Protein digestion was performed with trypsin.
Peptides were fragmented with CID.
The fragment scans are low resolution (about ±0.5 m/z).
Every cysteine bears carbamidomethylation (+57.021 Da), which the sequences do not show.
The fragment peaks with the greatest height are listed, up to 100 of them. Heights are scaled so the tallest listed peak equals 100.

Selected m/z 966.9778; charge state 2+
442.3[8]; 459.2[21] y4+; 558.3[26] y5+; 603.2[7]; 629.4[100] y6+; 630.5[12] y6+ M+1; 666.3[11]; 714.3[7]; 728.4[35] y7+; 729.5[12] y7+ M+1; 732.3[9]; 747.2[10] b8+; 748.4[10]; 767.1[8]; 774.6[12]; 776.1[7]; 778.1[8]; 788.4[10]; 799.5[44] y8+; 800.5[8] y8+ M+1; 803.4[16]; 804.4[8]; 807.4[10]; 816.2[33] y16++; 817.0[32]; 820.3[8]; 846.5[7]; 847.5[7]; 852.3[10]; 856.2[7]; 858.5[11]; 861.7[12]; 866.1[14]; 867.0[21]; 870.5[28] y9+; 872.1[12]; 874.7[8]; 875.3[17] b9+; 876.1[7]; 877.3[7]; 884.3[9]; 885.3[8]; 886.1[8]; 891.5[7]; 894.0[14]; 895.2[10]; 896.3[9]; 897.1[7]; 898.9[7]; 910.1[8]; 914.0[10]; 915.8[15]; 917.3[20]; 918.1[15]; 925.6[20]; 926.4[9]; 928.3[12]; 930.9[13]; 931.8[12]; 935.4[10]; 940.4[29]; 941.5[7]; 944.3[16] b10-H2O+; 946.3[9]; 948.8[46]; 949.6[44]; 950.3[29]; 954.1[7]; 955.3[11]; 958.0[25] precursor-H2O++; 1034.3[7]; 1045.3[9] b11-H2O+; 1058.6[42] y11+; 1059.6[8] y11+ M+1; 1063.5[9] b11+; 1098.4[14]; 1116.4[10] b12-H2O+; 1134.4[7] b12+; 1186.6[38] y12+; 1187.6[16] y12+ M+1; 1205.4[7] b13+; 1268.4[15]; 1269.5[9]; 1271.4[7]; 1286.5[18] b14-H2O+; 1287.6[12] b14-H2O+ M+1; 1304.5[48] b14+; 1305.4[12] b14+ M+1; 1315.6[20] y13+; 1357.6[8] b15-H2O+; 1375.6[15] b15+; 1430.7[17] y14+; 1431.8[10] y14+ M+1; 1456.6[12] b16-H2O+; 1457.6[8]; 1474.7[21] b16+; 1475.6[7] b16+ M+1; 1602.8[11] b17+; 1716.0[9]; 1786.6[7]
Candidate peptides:
  GSSAAEDEQSTAAVAVQLAK	99%
PTMs: none | Calculated mass: 1931.9436 Da | Share of listed intensity explained: 49% | Measured neutral mass: 1931.941 Da